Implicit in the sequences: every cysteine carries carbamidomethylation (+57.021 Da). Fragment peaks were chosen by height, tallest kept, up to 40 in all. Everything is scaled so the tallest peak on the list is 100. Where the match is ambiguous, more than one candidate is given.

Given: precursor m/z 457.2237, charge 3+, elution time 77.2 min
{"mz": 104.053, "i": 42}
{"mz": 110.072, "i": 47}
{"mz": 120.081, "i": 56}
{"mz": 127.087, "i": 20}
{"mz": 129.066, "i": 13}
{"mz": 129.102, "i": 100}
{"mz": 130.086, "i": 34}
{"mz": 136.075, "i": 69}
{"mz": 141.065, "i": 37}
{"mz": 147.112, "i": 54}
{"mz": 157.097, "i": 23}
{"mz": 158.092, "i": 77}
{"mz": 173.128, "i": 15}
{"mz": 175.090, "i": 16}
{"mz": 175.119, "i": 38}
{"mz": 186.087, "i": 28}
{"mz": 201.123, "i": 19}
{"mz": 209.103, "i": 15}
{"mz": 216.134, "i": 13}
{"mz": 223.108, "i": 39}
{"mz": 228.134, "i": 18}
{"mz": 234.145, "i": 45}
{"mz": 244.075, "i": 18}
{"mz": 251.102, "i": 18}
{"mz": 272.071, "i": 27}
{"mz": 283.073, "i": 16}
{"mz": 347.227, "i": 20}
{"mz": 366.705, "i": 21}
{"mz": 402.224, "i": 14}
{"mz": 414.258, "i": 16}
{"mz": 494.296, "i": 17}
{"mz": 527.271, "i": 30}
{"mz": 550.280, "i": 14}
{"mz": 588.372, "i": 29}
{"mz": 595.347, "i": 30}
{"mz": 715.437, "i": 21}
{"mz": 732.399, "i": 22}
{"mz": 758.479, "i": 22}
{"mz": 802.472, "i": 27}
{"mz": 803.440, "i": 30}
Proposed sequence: NAMSYAHTFLSK (confidence 0.99)
Molecular formula: C61H92N16O18S; Theoretical neutral mass: 1368.6496 Da; Precursor mass error: -0.3 ppm; Intensity explained: 71%; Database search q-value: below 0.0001
Ion assignments: 104.053 M immonium, 110.072 H immonium, 120.081 F immonium, 129.102 y1-H2O, 130.086 y1-NH3, 136.075 Y immonium, 147.112 y1, 158.092 a2, 173.128 LS-CO internal, 186.087 b2, 201.123 LS internal, 209.103 AH internal, 216.134 y2-H2O, 223.108 SY-CO internal, 234.145 y2, 251.102 SY internal, 347.227 y3, 366.705 y6^2, 402.224 y7^2, 494.296 y4, 527.271 y9^2, 595.347 y5, 732.399 y6, 803.440 y7

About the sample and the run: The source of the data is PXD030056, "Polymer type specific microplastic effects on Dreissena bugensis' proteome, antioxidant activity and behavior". Sample species: Dreissena rostriformis bugensis. Digest: trypsin. Acquired on Q Exactive HF-X.